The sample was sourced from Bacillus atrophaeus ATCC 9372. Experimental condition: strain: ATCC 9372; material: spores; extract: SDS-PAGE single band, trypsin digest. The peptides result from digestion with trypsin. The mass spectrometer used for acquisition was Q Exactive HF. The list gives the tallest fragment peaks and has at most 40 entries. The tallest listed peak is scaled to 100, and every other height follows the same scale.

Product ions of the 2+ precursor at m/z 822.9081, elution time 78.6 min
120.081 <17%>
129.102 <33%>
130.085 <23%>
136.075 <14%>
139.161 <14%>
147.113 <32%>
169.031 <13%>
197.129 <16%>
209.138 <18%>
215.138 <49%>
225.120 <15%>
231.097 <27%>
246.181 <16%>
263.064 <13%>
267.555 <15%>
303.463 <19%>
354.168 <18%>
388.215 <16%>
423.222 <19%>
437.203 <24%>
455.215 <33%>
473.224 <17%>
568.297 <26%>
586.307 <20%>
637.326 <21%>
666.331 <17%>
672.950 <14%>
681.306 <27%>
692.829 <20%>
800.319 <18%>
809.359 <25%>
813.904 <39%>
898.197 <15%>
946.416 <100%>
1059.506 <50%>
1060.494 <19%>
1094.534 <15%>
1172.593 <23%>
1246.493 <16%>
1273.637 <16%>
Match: ELETLIHQEEFEK (99%)
Mods: none | Molecular formula: C73H113N17O26 | Error: -1.6 ppm | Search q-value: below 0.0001 | Protein's organism: Bacillus atrophaeus | Order taken from the database: E1-E3, F11-E12
Assignments:
946.416	y(7)
1059.506	y(8)
215.138	a(2)
813.904	p-H2O++
129.102	y(1)-H2O
455.215	b(4)-H2O
147.113	y(1)
231.097	int. ET
681.306	y(5)
568.297	b(5)-H2O
809.359	y(6)
130.085	y(1)-NH3
1172.593	y(9)
637.326	y(10)++
586.307	b(5)
423.222	y(3)
354.168	b(3)-H2O
120.081	F immonium
473.224	b(4)
1273.637	y(10)
225.120	b(2)-H2O